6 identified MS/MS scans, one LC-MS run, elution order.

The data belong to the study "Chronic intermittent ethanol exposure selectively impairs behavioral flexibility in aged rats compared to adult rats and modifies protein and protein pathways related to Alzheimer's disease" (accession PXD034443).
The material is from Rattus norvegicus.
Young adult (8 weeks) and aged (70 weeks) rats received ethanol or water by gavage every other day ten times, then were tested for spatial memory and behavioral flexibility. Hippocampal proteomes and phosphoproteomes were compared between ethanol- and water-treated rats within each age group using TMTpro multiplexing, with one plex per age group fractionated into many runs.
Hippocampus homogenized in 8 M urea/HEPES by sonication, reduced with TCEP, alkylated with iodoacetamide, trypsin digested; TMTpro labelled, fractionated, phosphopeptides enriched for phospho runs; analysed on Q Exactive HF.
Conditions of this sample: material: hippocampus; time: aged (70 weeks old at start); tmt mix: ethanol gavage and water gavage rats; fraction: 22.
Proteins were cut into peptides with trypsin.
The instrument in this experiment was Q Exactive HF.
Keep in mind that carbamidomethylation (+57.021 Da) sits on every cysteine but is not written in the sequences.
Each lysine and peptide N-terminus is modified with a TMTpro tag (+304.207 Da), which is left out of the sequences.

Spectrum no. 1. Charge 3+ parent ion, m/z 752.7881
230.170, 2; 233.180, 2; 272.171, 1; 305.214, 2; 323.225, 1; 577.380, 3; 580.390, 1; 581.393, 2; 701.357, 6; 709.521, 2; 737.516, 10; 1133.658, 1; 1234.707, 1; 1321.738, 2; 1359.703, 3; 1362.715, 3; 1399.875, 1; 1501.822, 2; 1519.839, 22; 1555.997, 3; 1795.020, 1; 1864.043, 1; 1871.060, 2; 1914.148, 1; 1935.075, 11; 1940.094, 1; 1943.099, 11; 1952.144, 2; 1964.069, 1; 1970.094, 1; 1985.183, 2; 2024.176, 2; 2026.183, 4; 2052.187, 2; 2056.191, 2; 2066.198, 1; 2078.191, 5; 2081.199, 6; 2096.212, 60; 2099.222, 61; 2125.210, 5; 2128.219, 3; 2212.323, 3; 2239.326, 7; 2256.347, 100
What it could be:
1. KPTSTKPSSSAPR, fairly high
Monoisotopic mass: 2255.3419 Da; Precursor mass error: +0.2 ppm; Explained intensity: 42%; Organism: Rattus norvegicus; Measured neutral mass: 2255.342 Da; Order taken from the database: P2-T3, P7-S10, P12-R13
Peak identities: [(272.171, "y(2)"), (701.357, "y(7)"), (1133.658, "y(8)"), (1234.707, "y(9)"), (1321.738, "y(10)"), (1519.839, "y(12)"), (737.516, "b(1)"), (1555.997, "b(6)"), (1914.148, "b(10)"), (1985.183, "b(11)"), (1501.822, "y(12)-H2O"), (709.521, "a(1)"), (2256.347, "p"), (305.214, "intact tag")]

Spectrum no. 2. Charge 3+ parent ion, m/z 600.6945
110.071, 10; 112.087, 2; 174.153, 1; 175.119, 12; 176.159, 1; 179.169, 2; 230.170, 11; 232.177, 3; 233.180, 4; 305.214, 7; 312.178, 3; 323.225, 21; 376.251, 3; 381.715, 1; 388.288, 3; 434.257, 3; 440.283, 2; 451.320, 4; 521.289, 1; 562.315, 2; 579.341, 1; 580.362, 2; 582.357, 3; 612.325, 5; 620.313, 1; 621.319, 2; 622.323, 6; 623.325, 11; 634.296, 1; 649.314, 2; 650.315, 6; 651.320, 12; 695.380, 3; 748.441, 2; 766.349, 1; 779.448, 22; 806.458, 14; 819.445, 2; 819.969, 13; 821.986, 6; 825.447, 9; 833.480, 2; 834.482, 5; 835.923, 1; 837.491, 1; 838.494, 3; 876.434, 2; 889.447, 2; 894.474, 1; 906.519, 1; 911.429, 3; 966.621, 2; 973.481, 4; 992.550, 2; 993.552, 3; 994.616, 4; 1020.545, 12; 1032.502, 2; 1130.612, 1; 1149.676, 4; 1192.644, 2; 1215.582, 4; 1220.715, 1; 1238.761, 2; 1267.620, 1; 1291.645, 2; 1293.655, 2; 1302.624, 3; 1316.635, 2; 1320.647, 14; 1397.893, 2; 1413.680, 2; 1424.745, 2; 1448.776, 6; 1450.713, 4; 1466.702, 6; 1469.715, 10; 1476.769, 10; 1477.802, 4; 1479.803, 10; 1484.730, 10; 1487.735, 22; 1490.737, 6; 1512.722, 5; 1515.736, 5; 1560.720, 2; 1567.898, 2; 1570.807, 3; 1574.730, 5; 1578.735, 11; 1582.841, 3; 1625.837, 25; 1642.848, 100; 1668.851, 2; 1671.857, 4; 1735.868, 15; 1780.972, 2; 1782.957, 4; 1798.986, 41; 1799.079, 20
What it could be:
1. EQKPEEK, fairly high
Monoisotopic mass: 1799.0610 Da; Precursor mass error: +0.3 ppm; Explained intensity: 6%; Measured neutral mass: 1799.062 Da; Order taken from the database: P4-E5
Peak identities: [(451.320, "y(1)"), (580.362, "y(2)"), (806.458, "y(4)"), (1238.761, "y(5)"), (434.257, "b(1)"), (562.315, "b(2)"), (994.616, "b(3)"), (1220.715, "b(5)"), (966.621, "a(3)"), (305.214, "intact tag")]

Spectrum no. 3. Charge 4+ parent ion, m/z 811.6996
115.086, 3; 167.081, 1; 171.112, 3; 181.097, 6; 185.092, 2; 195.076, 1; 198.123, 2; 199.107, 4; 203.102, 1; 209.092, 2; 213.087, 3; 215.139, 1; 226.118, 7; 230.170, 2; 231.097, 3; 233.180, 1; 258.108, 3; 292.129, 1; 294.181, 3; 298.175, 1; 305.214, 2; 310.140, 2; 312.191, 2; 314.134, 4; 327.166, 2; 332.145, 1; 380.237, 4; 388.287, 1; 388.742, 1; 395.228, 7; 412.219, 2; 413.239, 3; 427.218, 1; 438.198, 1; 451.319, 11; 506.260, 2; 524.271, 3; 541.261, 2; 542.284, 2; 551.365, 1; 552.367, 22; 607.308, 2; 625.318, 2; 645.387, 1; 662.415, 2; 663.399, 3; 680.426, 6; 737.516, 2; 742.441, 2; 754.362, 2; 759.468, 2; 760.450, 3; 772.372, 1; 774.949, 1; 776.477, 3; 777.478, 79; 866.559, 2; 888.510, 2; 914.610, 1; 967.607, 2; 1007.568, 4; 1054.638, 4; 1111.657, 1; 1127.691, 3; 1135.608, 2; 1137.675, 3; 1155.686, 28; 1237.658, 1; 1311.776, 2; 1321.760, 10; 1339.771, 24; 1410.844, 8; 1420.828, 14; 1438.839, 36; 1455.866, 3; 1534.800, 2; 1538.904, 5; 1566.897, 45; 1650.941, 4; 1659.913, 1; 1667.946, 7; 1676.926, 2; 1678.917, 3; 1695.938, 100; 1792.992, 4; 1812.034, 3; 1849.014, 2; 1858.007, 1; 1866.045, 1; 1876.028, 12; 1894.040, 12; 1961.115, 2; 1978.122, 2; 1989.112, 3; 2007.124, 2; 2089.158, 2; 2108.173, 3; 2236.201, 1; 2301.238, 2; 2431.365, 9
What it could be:
1. KETSTPSVQEPTLTETEPQTK, high
Monoisotopic mass: 3242.7704 Da; Precursor mass error: -0.3 ppm; Explained intensity: 87%; Organism: Rattus norvegicus; Measured neutral mass: 3242.769 Da; Order taken from the database: P6-S7, T16-E17
Peak identities: [(451.319, "y(1)"), (552.367, "y(2)"), (680.426, "y(3)"), (777.478, "y(4)"), (1007.568, "y(6)"), (1237.658, "y(8)"), (737.516, "b(1)"), (866.559, "b(2)"), (967.607, "b(3)"), (1054.638, "b(4)"), (1155.686, "b(5)"), (1339.771, "b(7)"), (1438.839, "b(8)"), (1566.897, "b(9)"), (1695.938, "b(10)"), (1792.992, "b(11)"), (1894.040, "b(12)"), (2007.124, "b(13)"), (2108.173, "b(14)"), (662.415, "y(3)-H2O"), (663.399, "y(3)-NH3"), (759.468, "y(4)-H2O"), (760.450, "y(4)-NH3"), (380.237, "y(4)-H2O²⁺"), (888.510, "y(5)-H2O"), (1137.675, "b(5)-H2O"), (1321.760, "b(7)-H2O"), (1420.828, "b(8)-H2O"), (774.949, "b(9)-H2O²⁺"), (1678.917, "b(10)-NH3"), (1876.028, "b(12)-H2O"), (1989.112, "b(13)-H2O"), (1127.691, "a(5)"), (1311.776, "a(7)"), (1410.844, "a(8)"), (1538.904, "a(9)"), (1667.946, "a(10)"), (1866.045, "a(12)"), (167.081, "PS-H2O internal"), (171.112, "TP-CO internal"), (181.097, "TP-H2O internal"), (185.092, "PS internal"), (198.123, "PQ-CO internal"), (199.107, "TP internal"), (203.102, "ET-CO internal"), (213.087, "ET-H2O internal"), (215.139, "TL internal"), (226.118, "PQ internal"), (231.097, "ET internal"), (258.108, "QE internal"), (294.181, "PTL-H2O internal"), (312.191, "PTL internal"), (314.134, "TET-H2O internal"), (327.166, "PQT internal"), (332.145, "TET internal"), (412.219, "PSVQ internal"), (413.239, "PTLT internal"), (541.261, "PSVQE internal"), (542.284, "PTLTE internal"), (305.214, "intact tag")]

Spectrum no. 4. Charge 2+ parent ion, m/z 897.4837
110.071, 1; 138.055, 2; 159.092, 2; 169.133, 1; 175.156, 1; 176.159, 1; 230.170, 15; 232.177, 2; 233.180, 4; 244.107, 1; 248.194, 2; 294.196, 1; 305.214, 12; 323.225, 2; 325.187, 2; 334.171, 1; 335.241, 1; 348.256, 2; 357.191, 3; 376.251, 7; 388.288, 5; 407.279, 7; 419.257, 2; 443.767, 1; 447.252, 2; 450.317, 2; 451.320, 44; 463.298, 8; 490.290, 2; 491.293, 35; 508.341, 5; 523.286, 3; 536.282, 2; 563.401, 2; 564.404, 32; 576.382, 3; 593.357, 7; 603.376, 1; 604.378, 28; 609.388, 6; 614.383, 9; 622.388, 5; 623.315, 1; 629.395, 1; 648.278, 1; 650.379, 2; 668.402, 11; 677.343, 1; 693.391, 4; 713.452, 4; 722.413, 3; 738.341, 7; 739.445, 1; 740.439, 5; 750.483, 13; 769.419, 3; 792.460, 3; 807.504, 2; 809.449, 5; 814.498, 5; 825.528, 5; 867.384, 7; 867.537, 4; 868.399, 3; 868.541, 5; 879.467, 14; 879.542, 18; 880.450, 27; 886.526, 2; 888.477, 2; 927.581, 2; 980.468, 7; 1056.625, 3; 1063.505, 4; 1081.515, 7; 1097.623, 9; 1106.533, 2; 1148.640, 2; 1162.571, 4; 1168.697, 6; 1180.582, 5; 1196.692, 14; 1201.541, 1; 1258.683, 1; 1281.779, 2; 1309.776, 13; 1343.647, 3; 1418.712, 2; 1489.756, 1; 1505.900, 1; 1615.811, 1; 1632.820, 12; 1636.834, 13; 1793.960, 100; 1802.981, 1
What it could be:
1. ACSDELTVYK, high
Monoisotopic mass: 1792.9526 Da; Precursor mass error: +0.1 ppm; Explained intensity: 37%; Organism: Rattus norvegicus; Measured neutral mass: 1792.953 Da; Order taken from the database: none
Peak identities: [(451.320, "y(1)"), (614.383, "y(2)"), (713.452, "y(3)"), (814.498, "y(4)"), (927.581, "y(5)"), (1056.625, "y(6)"), (1258.683, "y(8)"), (1418.712, "y(9)"), (376.251, "b(1)"), (536.282, "b(2)"), (623.315, "b(3)"), (738.341, "b(4)"), (867.384, "b(5)"), (980.468, "b(6)"), (1081.515, "b(7)"), (1180.582, "b(8)"), (1343.647, "b(9)"), (1063.505, "b(7)-H2O"), (1162.571, "b(8)-H2O"), (348.256, "a(1)"), (888.477, "p-H2O²⁺"), (1793.960, "p"), (305.214, "intact tag")]

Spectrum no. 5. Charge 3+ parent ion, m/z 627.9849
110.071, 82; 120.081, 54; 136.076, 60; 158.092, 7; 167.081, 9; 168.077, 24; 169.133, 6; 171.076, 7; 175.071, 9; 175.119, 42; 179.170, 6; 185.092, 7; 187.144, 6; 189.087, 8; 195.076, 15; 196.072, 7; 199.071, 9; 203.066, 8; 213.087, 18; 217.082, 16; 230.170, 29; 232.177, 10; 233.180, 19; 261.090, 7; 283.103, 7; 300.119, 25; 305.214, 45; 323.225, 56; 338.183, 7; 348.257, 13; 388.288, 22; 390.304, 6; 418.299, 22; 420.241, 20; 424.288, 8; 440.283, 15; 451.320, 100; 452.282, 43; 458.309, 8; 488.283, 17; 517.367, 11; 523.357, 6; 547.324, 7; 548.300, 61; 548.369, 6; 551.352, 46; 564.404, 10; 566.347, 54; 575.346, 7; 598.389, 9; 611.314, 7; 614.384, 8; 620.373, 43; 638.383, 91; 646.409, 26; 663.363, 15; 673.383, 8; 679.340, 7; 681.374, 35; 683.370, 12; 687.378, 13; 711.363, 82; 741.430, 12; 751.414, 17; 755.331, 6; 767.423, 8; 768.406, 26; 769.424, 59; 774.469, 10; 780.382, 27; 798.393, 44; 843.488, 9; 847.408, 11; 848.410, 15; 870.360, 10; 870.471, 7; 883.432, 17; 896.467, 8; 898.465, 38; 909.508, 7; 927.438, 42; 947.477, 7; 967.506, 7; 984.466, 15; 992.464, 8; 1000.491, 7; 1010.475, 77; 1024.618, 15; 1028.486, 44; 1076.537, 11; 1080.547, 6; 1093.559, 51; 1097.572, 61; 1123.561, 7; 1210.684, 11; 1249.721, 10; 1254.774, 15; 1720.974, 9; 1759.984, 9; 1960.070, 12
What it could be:
1. FVSMETDSDDK, high
Monoisotopic mass: 1880.9323 Da; Precursor mass error: +0.3 ppm; Explained intensity: 33%; Organism: Rattus norvegicus; Measured neutral mass: 1880.933 Da; Order taken from the database: none
Peak identities: [(451.320, "y(1)"), (566.347, "y(2)"), (681.374, "y(3)"), (768.406, "y(4)"), (883.432, "y(5)"), (452.282, "b(1)"), (551.352, "b(2)"), (638.383, "b(3)"), (769.424, "b(4)"), (898.465, "b(5)"), (663.363, "y(3)-H2O"), (620.373, "b(3)-H2O"), (751.414, "b(4)-H2O"), (424.288, "a(1)"), (523.357, "a(2)"), (741.430, "a(4)"), (870.471, "a(5)"), (120.081, "immonium F"), (305.214, "intact tag")]

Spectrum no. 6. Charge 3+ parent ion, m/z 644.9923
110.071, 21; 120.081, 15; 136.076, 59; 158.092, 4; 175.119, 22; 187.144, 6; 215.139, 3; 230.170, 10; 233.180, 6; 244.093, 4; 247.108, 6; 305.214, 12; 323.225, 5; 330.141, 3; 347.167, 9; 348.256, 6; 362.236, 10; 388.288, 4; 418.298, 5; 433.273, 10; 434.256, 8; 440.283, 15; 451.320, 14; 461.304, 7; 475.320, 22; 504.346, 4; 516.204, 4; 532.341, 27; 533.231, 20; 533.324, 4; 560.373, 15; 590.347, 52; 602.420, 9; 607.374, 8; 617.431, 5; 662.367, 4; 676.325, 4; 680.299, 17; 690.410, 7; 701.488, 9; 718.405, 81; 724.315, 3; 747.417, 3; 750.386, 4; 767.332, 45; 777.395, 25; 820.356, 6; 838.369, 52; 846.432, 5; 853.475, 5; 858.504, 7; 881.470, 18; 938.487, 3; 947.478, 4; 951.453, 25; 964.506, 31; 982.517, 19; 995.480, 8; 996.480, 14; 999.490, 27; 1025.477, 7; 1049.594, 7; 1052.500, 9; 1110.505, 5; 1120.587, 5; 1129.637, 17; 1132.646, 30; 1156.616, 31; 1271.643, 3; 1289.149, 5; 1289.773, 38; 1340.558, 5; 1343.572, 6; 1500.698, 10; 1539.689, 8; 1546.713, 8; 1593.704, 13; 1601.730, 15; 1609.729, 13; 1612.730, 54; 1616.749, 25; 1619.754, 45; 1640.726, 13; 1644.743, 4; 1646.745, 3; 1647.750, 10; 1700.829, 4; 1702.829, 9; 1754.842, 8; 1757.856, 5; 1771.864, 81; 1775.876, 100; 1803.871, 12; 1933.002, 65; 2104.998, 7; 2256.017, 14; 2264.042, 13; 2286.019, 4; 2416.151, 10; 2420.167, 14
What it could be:
1. GLDQYTLASFGEGDR, high
Monoisotopic mass: 1931.9550 Da; Precursor mass error: +0.1 ppm; Explained intensity: 35%; Organism: Rattus norvegicus; Measured neutral mass: 1931.955 Da; Order taken from the database: G11-E12, G13-D14
Peak identities: [(175.119, "y(1)"), (347.167, "y(3)"), (533.231, "y(5)"), (680.299, "y(6)"), (767.332, "y(7)"), (838.369, "y(8)"), (951.453, "y(9)"), (1052.500, "y(10)"), (362.236, "b(1)"), (475.320, "b(2)"), (590.347, "b(3)"), (718.405, "b(4)"), (881.470, "b(5)"), (982.517, "b(6)"), (158.092, "y(1)-NH3"), (330.141, "y(3)-NH3"), (516.204, "y(5)-NH3"), (820.356, "y(8)-H2O"), (964.506, "b(6)-H2O"), (690.410, "a(4)"), (853.475, "a(5)"), (244.093, "GEG internal"), (120.081, "immonium F"), (136.076, "immonium Y"), (305.214, "intact tag")]